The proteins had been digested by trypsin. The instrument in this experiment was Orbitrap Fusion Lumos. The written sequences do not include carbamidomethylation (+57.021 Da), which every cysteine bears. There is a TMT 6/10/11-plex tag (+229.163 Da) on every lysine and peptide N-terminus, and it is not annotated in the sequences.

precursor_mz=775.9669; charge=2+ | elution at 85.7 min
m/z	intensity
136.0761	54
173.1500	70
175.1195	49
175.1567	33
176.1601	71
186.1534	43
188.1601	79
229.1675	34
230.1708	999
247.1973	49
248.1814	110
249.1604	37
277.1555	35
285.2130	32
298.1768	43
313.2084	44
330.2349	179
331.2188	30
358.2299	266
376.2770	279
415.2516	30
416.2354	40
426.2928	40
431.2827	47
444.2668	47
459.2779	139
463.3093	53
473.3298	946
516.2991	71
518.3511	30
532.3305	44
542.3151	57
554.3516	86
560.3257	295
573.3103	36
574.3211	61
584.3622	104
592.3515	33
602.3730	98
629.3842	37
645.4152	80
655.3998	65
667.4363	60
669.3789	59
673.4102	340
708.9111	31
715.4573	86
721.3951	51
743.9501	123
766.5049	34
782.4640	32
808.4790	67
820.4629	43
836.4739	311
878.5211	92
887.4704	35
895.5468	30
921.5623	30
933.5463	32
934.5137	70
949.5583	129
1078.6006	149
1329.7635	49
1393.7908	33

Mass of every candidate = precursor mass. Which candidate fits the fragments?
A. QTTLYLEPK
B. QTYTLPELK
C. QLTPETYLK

A. Per candidate, the matched b and y ions number 12 for A, 5 for B and 2 for C.

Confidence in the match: near certain
Fragment assignments: 136.08 [imm. Y], 230.17 [whole tag], 249.16 [int. LY-28], 277.16 [int. LY], 330.23 [a1], 358.23 [b1], 376.28 [y1], 431.28 [a2], 459.28 [b2], 473.33 [y2], 532.33 [a3], 542.32 [b3-18], 560.33 [b3], 584.36 [y3-18], 602.37 [y3], 645.42 [a4], 655.40 [b4-18], 673.41 [b4], 715.46 [y4], 808.48 [a5], 836.47 [b5], 878.52 [y5], 921.56 [a6], 949.56 [b6], 1078.60 [b7]
Probably mixed in: M[Oxidation]LQLVEESK, charge 2, m/z 775.95; its peaks: 463.31 [y2], 592.35 [y3], 721.40 [y4], 820.46 [y5], 933.55 [y6]